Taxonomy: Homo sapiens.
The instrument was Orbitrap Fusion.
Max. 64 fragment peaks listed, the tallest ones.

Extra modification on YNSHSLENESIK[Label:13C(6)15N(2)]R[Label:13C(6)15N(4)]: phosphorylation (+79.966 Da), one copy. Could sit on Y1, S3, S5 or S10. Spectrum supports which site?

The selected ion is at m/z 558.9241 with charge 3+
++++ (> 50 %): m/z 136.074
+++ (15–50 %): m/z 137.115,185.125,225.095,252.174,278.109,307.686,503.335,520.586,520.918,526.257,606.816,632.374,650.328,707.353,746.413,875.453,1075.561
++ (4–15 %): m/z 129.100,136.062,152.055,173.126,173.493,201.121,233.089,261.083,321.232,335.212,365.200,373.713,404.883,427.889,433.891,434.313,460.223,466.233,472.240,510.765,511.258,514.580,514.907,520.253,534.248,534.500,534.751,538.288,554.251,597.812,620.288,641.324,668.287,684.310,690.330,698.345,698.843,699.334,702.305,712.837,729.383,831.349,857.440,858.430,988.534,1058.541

The evidence from b6+ at 702.305 and b7+ at 831.349 fits S10 and not S5. ion(s): b6+ at 702.305 and b7+ at 831.349 | fits: S10 | does not fit: S3. Agreement with b2+ at 278.109, b6+ at 702.305 and b7+ at 831.349 is found for S10 but not for Y1. YNSHSLENES[Phospho]IK[Label:13C(6)15N(2)]R[Label:13C(6)15N(4)], modified at S10.

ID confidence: 99%
Peak assignments: [(185.125, "y1+"), (321.232, "y2+"), (434.313, "y3+"), (278.109, "b2+"), (702.305, "b6+"), (831.349, "b7+"), (503.335, "y4-H3PO4+"), (252.174, "y4-H3PO4++"), (632.374, "y5-H3PO4+"), (746.413, "y6-H3PO4+"), (373.713, "y6-H3PO4++"), (875.453, "y7-H3PO4+"), (988.534, "y8-H3PO4+"), (534.751, "y8-H2O++"), (1075.561, "y9-H3PO4+"), (538.288, "y9-H3PO4++"), (606.816, "y10-H3PO4++"), (650.328, "y11-H3PO4++"), (707.353, "y12-H3PO4++"), (261.083, "b2-NH3+"), (526.257, "precursor-H3PO4+++"), (173.126, "internal-SL-CO"), (201.121, "internal-SL"), (225.095, "internal-SH"), (136.074, "imm(Y)")]